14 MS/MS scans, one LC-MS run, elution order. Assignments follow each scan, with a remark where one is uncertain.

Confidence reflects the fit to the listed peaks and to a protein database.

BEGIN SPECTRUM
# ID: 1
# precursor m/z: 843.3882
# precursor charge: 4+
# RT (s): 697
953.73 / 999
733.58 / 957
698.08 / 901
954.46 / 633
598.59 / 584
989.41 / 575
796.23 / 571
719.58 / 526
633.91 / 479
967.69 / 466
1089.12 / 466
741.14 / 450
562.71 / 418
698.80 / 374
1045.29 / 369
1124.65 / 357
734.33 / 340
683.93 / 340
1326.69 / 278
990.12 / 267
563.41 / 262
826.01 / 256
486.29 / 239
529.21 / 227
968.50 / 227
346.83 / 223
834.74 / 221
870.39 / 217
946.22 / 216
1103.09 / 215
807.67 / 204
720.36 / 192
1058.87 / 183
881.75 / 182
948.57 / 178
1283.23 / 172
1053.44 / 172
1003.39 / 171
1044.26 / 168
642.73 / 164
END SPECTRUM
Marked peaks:
ion	m/z
y4	529.21
y8	870.39
y14++	741.14
y18++	953.73
y19++ +A	989.41
y20++ +Q	1053.44
b3 +[TMT6plex]-AGQ	486.29
b6 +PHS	807.67
b9++ +SS[Formyl]D	562.71
b10++ +A	598.59
b11++ +A	633.91
b12++ +Q	698.08
b13++ +A	733.58
b17++	946.22
b22+++	796.23
b23+++ +D	834.74
y20-H2O++	1044.26
b16++ or b25+++	881.75
Best hit: [TMT6plex]-AGQPHSSS[Formyl]DAAQAPAEQPHSSSDAAQAPC[Carbamidomethyl]PR, probability 15%; else [TMT6plex]-AGQPHSS[Formyl]SDAAQAPAEQPHSSSDAAQAPC[Carbamidomethyl]PR, probability 15%; else [TMT6plex]-AGQPHS[Formyl]SSDAAQAPAEQPHSSSDAAQAPC[Carbamidomethyl]PR, probability 10%
Too few site-determining ions to place the modification firmly.

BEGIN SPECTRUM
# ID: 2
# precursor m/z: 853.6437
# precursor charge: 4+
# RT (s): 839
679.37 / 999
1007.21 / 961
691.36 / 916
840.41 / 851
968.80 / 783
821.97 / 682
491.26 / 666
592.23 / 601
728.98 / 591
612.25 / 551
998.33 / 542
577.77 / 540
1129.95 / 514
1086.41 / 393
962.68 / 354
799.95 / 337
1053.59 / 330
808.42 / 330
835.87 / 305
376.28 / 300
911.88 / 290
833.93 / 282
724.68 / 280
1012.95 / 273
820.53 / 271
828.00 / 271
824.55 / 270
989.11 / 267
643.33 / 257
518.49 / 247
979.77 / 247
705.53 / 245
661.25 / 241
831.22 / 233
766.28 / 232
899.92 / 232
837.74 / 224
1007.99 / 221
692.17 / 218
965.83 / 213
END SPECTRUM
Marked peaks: none
Best hit: no peptide assigned

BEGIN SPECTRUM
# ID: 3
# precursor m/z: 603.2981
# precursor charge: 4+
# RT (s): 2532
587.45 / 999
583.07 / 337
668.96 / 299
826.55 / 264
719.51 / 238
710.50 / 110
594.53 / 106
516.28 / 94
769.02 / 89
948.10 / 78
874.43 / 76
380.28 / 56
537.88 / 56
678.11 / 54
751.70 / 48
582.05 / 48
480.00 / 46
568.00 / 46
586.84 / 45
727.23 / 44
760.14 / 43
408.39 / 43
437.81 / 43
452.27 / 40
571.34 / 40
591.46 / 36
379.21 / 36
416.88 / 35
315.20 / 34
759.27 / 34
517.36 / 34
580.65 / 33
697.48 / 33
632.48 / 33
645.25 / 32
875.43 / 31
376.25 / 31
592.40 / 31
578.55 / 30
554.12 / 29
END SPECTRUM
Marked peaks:
ion	m/z
y3 +M[Oxidation]GR	379.21
y4 +H	516.28
y5 +E	645.25
y6 +N	759.27
y9++ +TVD	537.88
b1 +[TMT6plex]-K[TMT6plex]	587.45
b7++	668.96
b8++ +T	719.51
b9++ +V	769.02
b10++ +D	826.55
b12++ +NE	948.10
b8-H2O++	710.50
Best hit: [TMT6plex]-K[TMT6plex]VEW[Dioxidation]TSDTVDNEHM[Oxidation]GR, probability 90%
Modifications: a TMT 6/10/11-plex tag on the N-terminus, a TMT 6/10/11-plex tag on K1, dioxidation on W4 and oxidation on M14; Elemental formula: C95[13C]8H162N26[15N]2O36S; Monoisotopic mass: 2409.1636 Da; Matched intensity: 61%; From protein: E3 ubiquitin-protein ligase PPP1R11 (PPP1R11, O60927); Residues whose order the peaks leave open: V2-D7, M14-R16

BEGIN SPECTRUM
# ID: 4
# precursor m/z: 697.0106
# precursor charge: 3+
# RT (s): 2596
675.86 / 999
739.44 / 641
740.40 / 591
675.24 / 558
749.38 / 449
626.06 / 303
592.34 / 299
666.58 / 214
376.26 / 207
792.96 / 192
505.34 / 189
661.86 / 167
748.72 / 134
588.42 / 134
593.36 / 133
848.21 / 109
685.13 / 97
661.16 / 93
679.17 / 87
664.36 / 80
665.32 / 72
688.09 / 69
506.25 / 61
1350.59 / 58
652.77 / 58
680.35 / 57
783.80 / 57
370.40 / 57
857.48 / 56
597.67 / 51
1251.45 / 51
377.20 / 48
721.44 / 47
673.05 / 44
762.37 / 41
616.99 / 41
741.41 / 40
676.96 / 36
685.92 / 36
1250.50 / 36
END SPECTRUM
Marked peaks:
ion	m/z
y1 +K[TMT6plex]	376.26
y2 +E	505.34
y3 +S	592.34
y4 +F	739.44
y4++	370.40
b5	762.37
b11	1250.50
b11++	626.06
b13++ +VF	748.72
y4-H2O	721.44
b11-H2O++	616.99
b12-H2O++	666.58
b3 or b10-H2O++	588.42
b12++ or b4	675.24
y1 isotope	377.20
y2 isotope	506.25
y3 isotope	593.36
Best hit: [TMT6plex]-QTESSSDGGDGVFSEK[TMT6plex] picked at isotope +1, probability 99%
Modifications: a TMT 6/10/11-plex tag on the N-terminus and a TMT 6/10/11-plex tag on K16; Elemental formula: C81[13C]8H140N20[15N]2O35; Monoisotopic mass: 2087.0061 Da; Matched intensity: 47%; From protein: Chromodomain-helicase-DNA-binding protein 6 (CHD6, Q8TD26); Residues whose order the peaks leave open: Q1-S5, S6-G11

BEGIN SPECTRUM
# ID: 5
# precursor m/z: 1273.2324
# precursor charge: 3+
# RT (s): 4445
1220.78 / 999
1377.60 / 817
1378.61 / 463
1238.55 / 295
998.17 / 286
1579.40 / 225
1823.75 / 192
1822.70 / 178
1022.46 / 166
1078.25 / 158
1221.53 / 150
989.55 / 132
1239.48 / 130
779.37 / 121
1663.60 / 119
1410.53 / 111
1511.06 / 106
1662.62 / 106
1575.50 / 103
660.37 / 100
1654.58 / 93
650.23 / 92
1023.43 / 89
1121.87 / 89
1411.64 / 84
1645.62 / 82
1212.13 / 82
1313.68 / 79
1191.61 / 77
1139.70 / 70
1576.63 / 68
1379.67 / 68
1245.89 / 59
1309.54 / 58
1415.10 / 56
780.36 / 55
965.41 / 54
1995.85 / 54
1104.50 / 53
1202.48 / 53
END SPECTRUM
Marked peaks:
ion	m/z
y6	650.23
y7 +E	779.37
y9 +SV	965.41
y10 +G	1022.46
y12 +SE	1238.55
y13 +A	1309.54
y14 +T	1410.53
y20++	998.17
y21++ +C[Carbamidomethyl]	1078.25
y22++ +S	1121.87
y24++ +PT	1220.78
y26++ +GE	1313.68
y31++	1579.40
b4	660.37
b7 +SLE	989.55
b8 +D	1104.50
b9 +S	1191.61
b11 +GE	1377.60
b14 +PTS	1662.62
b15 +C[Carbamidomethyl]	1822.70
b20++	1139.70
b31++	1663.60
y12-NH3	1221.53
y7 isotope	780.36
y10 isotope	1023.43
y12 isotope	1239.48
b11 isotope	1378.61
y14 isotope	1411.64
b15 isotope	1823.75
Best hit: [TMT6plex]-SM[Oxidation]PVSLEDSGEPTSC[Carbamidomethyl]PATDAETASEGSVESASETR picked at isotope +1, probability 90%
Modifications: a TMT 6/10/11-plex tag on the N-terminus, oxidation on M2 and carbamidomethylation on C15; Elemental formula: C149[13C]4H247N40[15N]O68S2; Monoisotopic mass: 3815.6676 Da; Matched intensity: 87%; From protein: Death-inducer obliterator 1 (DIDO1, Q9BTC0); Residues whose order the peaks leave open: S1-V4, S5-E7, G10-E11, P12-T13, P16-A20, S24-E25, S27-V28, S30-A31, S32-R35

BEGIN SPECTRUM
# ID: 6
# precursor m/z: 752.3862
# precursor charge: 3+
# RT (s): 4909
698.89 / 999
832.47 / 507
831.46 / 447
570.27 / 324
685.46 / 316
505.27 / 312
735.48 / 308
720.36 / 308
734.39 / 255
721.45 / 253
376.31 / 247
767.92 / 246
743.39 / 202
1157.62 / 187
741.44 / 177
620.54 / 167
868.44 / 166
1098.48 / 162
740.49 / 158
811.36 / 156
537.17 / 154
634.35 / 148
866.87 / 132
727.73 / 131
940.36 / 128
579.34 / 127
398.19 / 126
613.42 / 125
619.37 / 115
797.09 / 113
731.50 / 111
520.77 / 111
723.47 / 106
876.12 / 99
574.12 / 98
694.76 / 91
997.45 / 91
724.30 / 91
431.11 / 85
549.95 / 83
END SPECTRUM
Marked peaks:
ion	m/z
y1 +K[TMT6plex]	376.31
y2 +E	505.27
y3 +E	634.35
y5 +FS	868.44
y6 +E	997.45
y7 +T	1098.48
y7++	549.95
b4	613.42
b9	1157.62
b9++	579.34
b12++ +TEF	767.92
b13++ +S	811.36
b14++ +E	876.12
b15++ +E	940.36
b2-NH3	398.19
b8-H2O++	520.77
b9-H2O++	570.27
b11-H2O++	685.46
b14-H2O++	866.87
Best hit: [TMT6plex]-GQVVENN[Deamidated]SVTEFSEEK[TMT6plex], probability 50%; else [TMT6plex]-GQVVEN[Deamidated]NSVTEFSEEK[TMT6plex], probability 35%; else [TMT6plex]-GQ[Deamidated]VVENNSVTEFSEEK[TMT6plex], probability 5%
Too few site-determining ions to place the modification firmly.
From protein: Serine/threonine-protein kinase RIO2 (RIOK2, Q9BVS4)

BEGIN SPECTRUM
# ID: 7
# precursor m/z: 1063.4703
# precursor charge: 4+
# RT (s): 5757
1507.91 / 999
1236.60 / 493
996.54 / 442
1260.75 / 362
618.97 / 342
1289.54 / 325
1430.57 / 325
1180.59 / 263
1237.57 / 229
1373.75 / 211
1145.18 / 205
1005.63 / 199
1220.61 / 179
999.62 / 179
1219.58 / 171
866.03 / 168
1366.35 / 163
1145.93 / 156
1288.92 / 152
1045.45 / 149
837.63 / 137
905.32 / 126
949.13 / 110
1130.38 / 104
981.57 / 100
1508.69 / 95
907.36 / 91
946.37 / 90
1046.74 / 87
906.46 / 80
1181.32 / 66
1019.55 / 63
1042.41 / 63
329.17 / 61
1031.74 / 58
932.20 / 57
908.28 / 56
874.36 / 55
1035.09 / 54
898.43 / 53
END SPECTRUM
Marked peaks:
ion	m/z
y8	898.43
y10 +GS	1042.41
y12 +PP	1236.60
y12++	618.97
y16++	837.63
y17++ +G	866.03
y18++ +C[Carbamidomethyl]	946.37
y19++ +A	981.57
y22++ +PAE	1130.38
y27++	1430.57
y35+++	1220.61
b15++	874.36
b16++ +D	932.20
b17++ +E	996.54
b20++ +PAE	1145.18
b21++ +A	1180.59
b22++ +C[Carbamidomethyl]	1260.75
b23++ +G	1289.54
b25++ +PG	1366.35
b27++ +PW	1507.91
y12-NH3	1219.58
y12 isotope	1237.57
Best hit: [TMT6plex]-SSSTDTASEHSADLEDEPAEAC[Carbamidomethyl]GPGPWPPGSTSGSYDLR picked at isotope +1, probability 90%
Modifications: a TMT 6/10/11-plex tag on the N-terminus and carbamidomethylation on C22; Elemental formula: C174[13C]4H266N47[15N]O71S; Monoisotopic mass: 4248.8505 Da; Matched intensity: 73%; From protein: Protein capicua homolog (CIC, Q96RK0); Residues whose order the peaks leave open: S1-T4, D5-A12, D13-E15, P18-E20, P24-G25, P26-W27, G30-S31, T32-R39

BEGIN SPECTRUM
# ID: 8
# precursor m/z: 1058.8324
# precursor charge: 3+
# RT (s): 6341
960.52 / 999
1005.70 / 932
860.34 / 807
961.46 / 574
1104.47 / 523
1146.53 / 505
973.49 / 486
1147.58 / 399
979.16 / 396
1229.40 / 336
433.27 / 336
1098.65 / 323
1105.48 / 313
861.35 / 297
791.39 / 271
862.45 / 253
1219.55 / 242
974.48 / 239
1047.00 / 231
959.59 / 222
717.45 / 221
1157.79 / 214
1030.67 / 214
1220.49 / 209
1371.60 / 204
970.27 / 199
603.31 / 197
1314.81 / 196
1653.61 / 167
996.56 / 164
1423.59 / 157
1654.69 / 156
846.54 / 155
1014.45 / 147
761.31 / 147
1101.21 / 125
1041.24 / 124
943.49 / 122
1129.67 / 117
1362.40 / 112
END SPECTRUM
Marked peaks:
ion	m/z
y2 +GK[TMT6plex]	433.27
y4 +GL	603.31
y5 +N	717.45
y6 +E	846.54
y7 +N[Deamidated]	961.46
y9 +SV	1147.58
y20++	1157.79
b6	860.34
b7 +L	973.49
b8 +M	1104.47
b9 +D	1219.55
b11 +GM[Oxidation]	1423.59
b13 +TE	1653.61
b16++ +SDT	979.16
b17++ +A	1014.45
b21++	1229.40
b24++ +NGL	1371.60
y7-H2O	943.49
y9-H2O	1129.67
b17-H2O++	1005.70
b19-H2O++	1098.65
b5 or y13++	761.31
b6 isotope	861.35
b7 isotope	974.48
b8 isotope	1105.48
b9 isotope	1220.49
b13 isotope	1654.69
Best hit: [TMT6plex]-TDEDAVLMDGM[Oxidation]TESDTASVN[Deamidated]ENGLGK[TMT6plex], probability 70%; else [TMT6plex]-TDEDAVLM[Oxidation]DGMTESDTASVN[Deamidated]ENGLGK[TMT6plex], probability 10%; else [TMT6plex]-TDEDAVLMDGM[Oxidation]TESDTASVNENGLGK[TMT6plex] picked at isotope +1, probability 5%
From protein: Isoform 2 of RNA-binding protein FXR1 (FXR1, P51114-2)

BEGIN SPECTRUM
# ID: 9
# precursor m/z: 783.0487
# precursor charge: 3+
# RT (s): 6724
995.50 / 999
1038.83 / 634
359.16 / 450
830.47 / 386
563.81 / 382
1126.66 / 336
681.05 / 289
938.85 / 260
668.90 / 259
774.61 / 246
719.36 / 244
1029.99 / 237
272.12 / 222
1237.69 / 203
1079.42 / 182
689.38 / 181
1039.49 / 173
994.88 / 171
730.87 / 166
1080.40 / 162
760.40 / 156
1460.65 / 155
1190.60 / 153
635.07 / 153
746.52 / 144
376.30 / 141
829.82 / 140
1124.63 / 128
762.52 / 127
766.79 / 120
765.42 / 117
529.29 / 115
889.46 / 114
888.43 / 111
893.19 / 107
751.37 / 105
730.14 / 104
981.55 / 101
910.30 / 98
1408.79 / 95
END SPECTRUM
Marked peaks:
ion	m/z
y2 +PR	272.12
y3 +S	359.16
y5 +GL	529.29
y6 +C[Carbamidomethyl]	689.38
y7 +A	760.40
y8 +Q	888.43
y12++	635.07
b7	1079.42
b10++ +PLA	681.05
b11++ +V	730.14
b13++ +QA	829.82
b14++ +C[Carbamidomethyl]	910.30
b15++ +G	938.85
b16++ +L	994.88
b17++ +S	1038.83
Best hit: [TMT6plex]-M[Oxidation]MPDEETPLAVQAC[Carbamidomethyl]GLSPR, probability 55%; else [TMT6plex]-MM[Oxidation]PDEETPLAVQAC[Carbamidomethyl]GLSPR, probability 30%
Too few site-determining ions to place the modification firmly.
From protein: Peroxisomal biogenesis factor 3 (PEX3, P56589)

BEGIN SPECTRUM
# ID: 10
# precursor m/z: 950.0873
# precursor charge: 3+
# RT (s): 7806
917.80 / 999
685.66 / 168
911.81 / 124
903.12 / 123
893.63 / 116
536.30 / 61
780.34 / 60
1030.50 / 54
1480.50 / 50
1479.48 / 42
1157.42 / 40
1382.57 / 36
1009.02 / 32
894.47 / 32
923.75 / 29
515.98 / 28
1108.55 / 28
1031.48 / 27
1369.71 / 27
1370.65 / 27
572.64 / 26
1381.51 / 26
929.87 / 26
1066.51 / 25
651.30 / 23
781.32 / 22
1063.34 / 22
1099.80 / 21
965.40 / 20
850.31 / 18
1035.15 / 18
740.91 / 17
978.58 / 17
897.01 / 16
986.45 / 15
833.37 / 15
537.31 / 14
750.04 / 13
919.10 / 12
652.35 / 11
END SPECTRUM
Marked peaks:
ion	m/z
y2 +C[Carbamidomethyl]K[TMT6plex]	536.30
y3 +D	651.30
y4 +E	780.34
y6 +HL	1030.50
y6++	515.98
y9 +PEI	1369.71
y9++	685.66
y12++ +TWE	893.63
b5	833.37
b7 +DD	1063.34
b10 +TWE	1479.48
b17++	1157.42
b6-H3PO4	850.31
b7-H3PO4	965.40
b10-H3PO4	1381.51
b14-H3PO4++	929.87
precursor-H3PO4+++	917.80
y2 isotope	537.31
y3 isotope	652.35
y4 isotope	781.32
y6 isotope	1031.48
y9 isotope	1370.65
Best hit: [TMT6plex]-GYTS[Phospho]DDDTWEPEIHLEDC[Carbamidomethyl]K[TMT6plex], probability 70%; else [TMT6plex]-GYT[Phospho]SDDDTWEPEIHLEDC[Carbamidomethyl]K[TMT6plex], probability 25%
Too few site-determining ions to place the modification firmly.
From protein: M-phase phosphoprotein 8 (MPHOSPH8, Q99549)

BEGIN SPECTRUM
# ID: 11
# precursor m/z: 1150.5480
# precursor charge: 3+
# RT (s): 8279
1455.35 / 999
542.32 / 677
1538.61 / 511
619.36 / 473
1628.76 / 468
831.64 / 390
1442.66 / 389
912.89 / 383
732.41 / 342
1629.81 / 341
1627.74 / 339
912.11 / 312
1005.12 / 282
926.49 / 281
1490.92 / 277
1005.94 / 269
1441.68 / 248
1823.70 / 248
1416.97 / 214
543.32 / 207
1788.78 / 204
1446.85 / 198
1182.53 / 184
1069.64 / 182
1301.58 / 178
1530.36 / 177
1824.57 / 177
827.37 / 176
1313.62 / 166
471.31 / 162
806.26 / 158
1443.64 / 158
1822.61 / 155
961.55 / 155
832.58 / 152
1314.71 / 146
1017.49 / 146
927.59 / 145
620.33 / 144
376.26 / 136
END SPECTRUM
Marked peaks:
ion	m/z
y1 +K[TMT6plex]	376.26
y3 +NE	619.36
y4 +I	732.41
y7 +GEV	1017.49
y14	1822.61
y14++	912.11
y15++ +V	961.55
y16++ +S	1005.12
b2 +[TMT6plex]-QL	471.31
b3 +A	542.32
b6 +PGM	827.37
b7 +V	926.49
b9 +QQ	1182.53
b10 +M	1313.62
b11 +Q	1441.68
b13 +SV	1627.74
y11-H2O	1442.66
y5 or y13++	831.64
b3 isotope	543.32
y3 isotope	620.33
b7 isotope	927.59
b10 isotope	1314.71
Best hit: [TMT6plex]-QLAPGMVQQMQSVC[Carbamidomethyl]SDC[Carbamidomethyl]N[Ammonia-loss]GEGEVINEK[TMT6plex], probability 70%

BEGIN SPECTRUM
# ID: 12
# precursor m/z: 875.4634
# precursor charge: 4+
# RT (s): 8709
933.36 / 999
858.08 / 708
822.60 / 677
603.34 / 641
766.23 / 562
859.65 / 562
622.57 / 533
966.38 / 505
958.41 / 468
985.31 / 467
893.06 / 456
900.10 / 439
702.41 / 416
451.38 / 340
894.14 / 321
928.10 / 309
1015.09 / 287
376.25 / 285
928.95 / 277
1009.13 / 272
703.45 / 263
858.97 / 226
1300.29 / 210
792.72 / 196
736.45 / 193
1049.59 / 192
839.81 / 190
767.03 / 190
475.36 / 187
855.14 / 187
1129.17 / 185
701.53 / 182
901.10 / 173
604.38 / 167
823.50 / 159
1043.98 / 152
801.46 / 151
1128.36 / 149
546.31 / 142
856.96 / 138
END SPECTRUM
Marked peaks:
ion	m/z
y1 +K[TMT6plex]	376.25
y2 +V	475.36
y3 +A	546.31
y4 +G	603.34
y5 +V	702.41
y6 +V	801.46
y14++	856.96
y16++ +AA	928.10
y20++	1128.36
b6++	451.38
b10++	622.57
b12++ +SA	701.53
b14++ +EL	822.60
b15++ +A	858.08
b24+++	900.10
b7 or b17++	958.41
y4 isotope	604.38
Best hit: [TMT6plex]-RLEASDGGLDSAELAAELGM[Oxidation]EHQAVVGAVK[TMT6plex] picked at isotope +1, probability 80%

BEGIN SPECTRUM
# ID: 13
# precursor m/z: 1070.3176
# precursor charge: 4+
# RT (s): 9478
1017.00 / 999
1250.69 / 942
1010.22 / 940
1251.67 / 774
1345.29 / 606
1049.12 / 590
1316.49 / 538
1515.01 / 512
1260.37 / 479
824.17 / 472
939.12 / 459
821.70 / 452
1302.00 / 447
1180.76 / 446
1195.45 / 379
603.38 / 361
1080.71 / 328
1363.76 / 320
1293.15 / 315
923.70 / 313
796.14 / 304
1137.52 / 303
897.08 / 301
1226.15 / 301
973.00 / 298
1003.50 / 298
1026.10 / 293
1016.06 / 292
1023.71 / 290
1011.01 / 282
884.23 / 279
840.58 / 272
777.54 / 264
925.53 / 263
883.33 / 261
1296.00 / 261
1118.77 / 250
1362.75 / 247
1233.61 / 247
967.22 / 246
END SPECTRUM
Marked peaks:
ion	m/z
y3 +LNK[TMT6plex]	603.38
y6 +ANH	925.53
y9 +PID	1250.69
y14++	824.17
y18++	1003.50
b12++	821.70
b16++	1023.71
b18++ +GG	1080.71
b19++ +I	1137.52
b20+++ +G	777.54
b23++ +MGL	1316.49
b24+++ +G	897.08
b28+++	1010.22
y9-NH3	1233.61
b15++ or b27+++	967.22
y9 isotope	1251.67
Best hit: [TMT6plex]-GDFFPPERPQQLPHGLGGIGMGLGPGGQPIDANHLNK[TMT6plex] picked at isotope +1, probability 45%; else [TMT6plex]-GDFFPPERPQQ[Deamidated]LPHGLGGIGMGLGPGGQPIDANHLNK[TMT6plex], probability 15%; else [TMT6plex]-GDFFPPERPQ[Deamidated]QLPHGLGGIGMGLGPGGQPIDANHLNK[TMT6plex], probability 15%

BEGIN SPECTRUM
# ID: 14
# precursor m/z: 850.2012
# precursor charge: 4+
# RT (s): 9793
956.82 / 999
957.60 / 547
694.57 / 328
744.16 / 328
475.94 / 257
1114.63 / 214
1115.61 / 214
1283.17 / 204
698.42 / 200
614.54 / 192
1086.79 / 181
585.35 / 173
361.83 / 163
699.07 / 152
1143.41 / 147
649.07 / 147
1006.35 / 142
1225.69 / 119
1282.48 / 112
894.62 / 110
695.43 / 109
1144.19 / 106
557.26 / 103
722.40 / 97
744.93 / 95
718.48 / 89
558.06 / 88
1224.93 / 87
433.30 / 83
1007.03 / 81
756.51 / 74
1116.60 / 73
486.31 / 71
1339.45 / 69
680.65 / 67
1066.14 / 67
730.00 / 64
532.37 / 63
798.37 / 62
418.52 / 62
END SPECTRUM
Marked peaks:
ion	m/z
y2 +GK[TMT6plex]	433.30
y3 +V	532.37
y4 +W	718.48
y8	1114.63
y15++	956.82
y16++ +V	1006.35
y18++ +NC[Carbamidomethyl]	1143.41
y19++ +Y	1224.93
y20++ +D	1282.48
b4	486.31
b5 +V	585.35
b6 +H	722.40
b6++	361.83
b7++ +I	418.52
b8++ +D	475.94
b10++ +YN	614.54
b11++ +C[Carbamidomethyl]	694.57
b12++ +V	744.16
b9++ or a5	557.26
Best hit: [TMT6plex]-AGGAVHIDYNC[Carbamidomethyl]VPSVIYTHPEVAWVGK[TMT6plex], probability 99%
Modifications: a TMT 6/10/11-plex tag on the N-terminus, carbamidomethylation on C11 and a TMT 6/10/11-plex tag on K27; Elemental formula: C150[13C]8H239N37[15N]2O42S; Monoisotopic mass: 3396.7695 Da; Matched intensity: 57%; From protein: Dihydrolipoyl dehydrogenase, mitochondrial (DLD, P09622); Specificity: one end was not made by the enzyme; Residues whose order the peaks leave open: A1-A4, P13-H19, P20-A23, G26-K27

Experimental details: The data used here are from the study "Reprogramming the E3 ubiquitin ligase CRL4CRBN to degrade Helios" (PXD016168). organism=Homo sapiens. Sample conditions: run type: fraction series; strain: Jurkat; material: cells; health: T-cell acute lymphoblastic leukemia cell line; time: 4 hours; tmt channels: vehicle (DMSO) x3, ALV1 1 µM, ALV2 1 µM; fraction: 2. Proteins were cut into peptides with trypsin. Fragmentation was carried out by CID, with Orbitrap Fusion Lumos as the instrument. The fragment scans are low resolution (about ±0.5 m/z).